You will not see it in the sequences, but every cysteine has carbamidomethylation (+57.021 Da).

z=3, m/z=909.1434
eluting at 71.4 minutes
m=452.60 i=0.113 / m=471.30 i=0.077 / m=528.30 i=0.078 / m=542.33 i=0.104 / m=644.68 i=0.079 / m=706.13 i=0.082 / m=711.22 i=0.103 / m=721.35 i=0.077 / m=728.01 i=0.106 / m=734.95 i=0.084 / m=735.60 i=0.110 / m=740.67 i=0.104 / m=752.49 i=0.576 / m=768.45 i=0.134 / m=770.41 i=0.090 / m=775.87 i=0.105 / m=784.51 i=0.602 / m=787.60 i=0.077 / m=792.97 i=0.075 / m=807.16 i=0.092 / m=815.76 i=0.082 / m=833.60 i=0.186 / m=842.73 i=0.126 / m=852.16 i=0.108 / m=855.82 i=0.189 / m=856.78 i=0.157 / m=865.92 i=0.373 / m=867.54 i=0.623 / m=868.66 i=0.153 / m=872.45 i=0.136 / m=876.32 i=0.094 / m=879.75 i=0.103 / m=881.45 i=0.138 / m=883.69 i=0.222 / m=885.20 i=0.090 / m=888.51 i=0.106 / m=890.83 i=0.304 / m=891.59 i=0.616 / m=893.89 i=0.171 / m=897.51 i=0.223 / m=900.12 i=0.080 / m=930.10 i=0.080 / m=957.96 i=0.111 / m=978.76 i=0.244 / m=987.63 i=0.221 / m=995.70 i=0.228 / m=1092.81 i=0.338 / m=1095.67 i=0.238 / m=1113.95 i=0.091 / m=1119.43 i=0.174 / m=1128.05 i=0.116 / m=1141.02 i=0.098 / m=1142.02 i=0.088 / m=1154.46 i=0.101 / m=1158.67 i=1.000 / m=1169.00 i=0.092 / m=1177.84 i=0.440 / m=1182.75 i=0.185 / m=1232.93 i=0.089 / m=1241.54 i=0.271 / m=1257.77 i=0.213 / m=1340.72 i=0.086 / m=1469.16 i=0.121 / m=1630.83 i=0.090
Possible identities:
1. AEVKNPTQNISGTQVYQDPAIVQPK	0.99
Modified residues: none | Calculated mass: 2724.4083 Da | Error: +0.0 ppm | Share of listed intensity explained: 54% | Backbone bonds with an ion: 13 of 24 | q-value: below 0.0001 | Neutral mass: 2724.408 Da
Annotation: 471.30 = y4, 542.33 = b5, 734.95 = b14^2 or y13-H2O^2, 752.49 = y7, 784.51 = b15^2, 807.16 = y15-H2O^2, 842.73 = y23^3, 865.92 = b16^2, 867.54 = y8, 868.66 = y8+i, 872.45 = y16^2, 978.76 = b18-H2O^2, 987.63 = b18^2, 995.70 = y9, 1092.81 = y20^2, 1095.67 = b10, 1128.05 = b21^2, 1158.67 = y10, 1177.84 = b22^2, 1182.75 = b11, 1232.93 = b23-H2O^2, 1257.77 = y11, 1340.72 = b13, 1630.83 = y15

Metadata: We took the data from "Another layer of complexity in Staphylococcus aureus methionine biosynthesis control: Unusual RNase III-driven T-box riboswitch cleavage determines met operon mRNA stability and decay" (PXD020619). Taxonomy: Staphylococcus aureus subsp. aureus str. Newman. Digestion: trypsin. Acquired with CID fragmentation. Fragment tolerance: 0.5 m/z.